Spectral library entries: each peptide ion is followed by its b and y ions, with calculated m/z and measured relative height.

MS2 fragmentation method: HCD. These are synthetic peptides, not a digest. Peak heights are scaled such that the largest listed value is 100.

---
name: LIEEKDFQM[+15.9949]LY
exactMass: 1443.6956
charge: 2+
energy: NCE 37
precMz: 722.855
MZ: [182.081, 227.175, 295.165, 356.218, 442.201, 485.261, 728.383, 875.451, 1003.509, 1218.535]
I: [60, 100, 31, 22, 9, 8, 23, 14, 17, 8]
ann: ["y1", "b2", "y2", "b3", "y3", "b4", "b6", "b7", "b8", "y9"]

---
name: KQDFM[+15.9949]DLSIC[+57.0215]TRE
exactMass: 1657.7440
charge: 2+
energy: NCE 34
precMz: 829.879
MZ: [148.060, 257.161, 304.162, 372.188, 391.163, 405.209, 519.256, 565.240, 644.289, 666.292, 678.324, 756.353, 765.356, 781.319, 878.440, 894.403, 981.435, 993.467, 1094.519, 1140.502, 1287.571, 1402.598, 1530.656]
I: [3, 29, 11, 41, 15, 21, 9, 51, 1, 3, 33, 6, 100, 14, 90, 4, 3, 56, 6, 15, 12, 15, 2]
ann: ["y1", "b2", "y2", "b3", "b6^2+", "y3", "b4", "y4", "y10^2+", "b5", "y5", "b12^2+", "y6", "b6", "y7", "b7", "b8", "y8", "b9", "y9", "y10", "y11", "y12"]

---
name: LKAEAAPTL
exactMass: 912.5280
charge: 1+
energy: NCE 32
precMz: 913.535
MZ: [233.150, 242.186, 313.223, 330.202, 401.239, 442.266, 513.303, 584.340, 681.393, 782.441, 800.451]
I: [4, 12, 8, 49, 11, 7, 29, 100, 4, 8, 7]
ann: ["y2", "b2", "b3", "y3", "y4", "b4", "b5", "b6", "b7", "b8", "y8"]